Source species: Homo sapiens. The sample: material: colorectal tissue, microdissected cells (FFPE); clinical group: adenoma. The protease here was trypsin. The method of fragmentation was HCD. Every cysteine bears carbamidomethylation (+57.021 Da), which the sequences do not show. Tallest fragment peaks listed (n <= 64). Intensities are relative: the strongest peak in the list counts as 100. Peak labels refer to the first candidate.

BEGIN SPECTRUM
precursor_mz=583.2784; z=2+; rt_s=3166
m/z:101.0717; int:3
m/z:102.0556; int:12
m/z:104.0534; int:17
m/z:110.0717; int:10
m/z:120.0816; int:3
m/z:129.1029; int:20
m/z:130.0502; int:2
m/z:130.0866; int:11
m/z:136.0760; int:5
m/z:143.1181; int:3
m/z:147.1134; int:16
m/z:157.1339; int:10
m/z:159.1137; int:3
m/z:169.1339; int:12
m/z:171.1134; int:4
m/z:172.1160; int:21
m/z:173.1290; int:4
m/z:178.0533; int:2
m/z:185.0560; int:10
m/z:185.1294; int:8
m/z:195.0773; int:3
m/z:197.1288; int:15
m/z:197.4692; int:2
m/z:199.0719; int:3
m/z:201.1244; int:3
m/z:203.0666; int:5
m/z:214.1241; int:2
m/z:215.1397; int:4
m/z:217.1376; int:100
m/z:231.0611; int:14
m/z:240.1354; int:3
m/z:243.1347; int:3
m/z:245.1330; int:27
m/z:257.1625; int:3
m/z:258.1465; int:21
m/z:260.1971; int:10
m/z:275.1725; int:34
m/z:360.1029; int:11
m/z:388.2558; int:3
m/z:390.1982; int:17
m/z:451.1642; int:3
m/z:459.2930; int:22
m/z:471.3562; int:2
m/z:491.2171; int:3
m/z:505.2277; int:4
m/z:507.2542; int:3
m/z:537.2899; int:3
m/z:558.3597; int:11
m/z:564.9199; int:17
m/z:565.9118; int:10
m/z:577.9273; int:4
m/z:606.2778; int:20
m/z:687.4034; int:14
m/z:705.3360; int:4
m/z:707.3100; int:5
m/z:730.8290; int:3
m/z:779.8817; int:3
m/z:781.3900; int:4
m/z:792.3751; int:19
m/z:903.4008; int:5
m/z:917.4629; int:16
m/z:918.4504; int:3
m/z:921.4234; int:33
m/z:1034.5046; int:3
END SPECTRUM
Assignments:
  101.0717 imm(Q)
  102.0556 imm(E)
  104.0534 imm(M)
  129.1029 y1-H2O
  130.0866 y1-NH3
  147.1134 y1
  173.1290 internal VT-CO
  201.1244 internal VT
  203.0666 internal DN(deam)-CO
  215.1397 internal IE-CO
  217.1376 a2
  231.0611 internal DN(deam)
  243.1347 internal IE
  245.1330 b2
  257.1625 y2-H2O
  258.1465 y2-NH3
  275.1725 y2
  390.1982 y3
  505.2277 y4
  606.2778 y5
  792.3751 y7
  903.4008 y8-H2O
  921.4234 y8
  1034.5046 y9
Proposed peptides: {"MIESVTDN(deam)QK": "99%"}
Modifications: deamidation on N8 | Formula: C47H80N12O20S | Monoisotopic mass: 1164.5333 Da | Precursor mass error: +7.7 ppm | Explained intensity: 59% | Bond coverage: 8 of 9 | Stretches of unproven order: S4-V5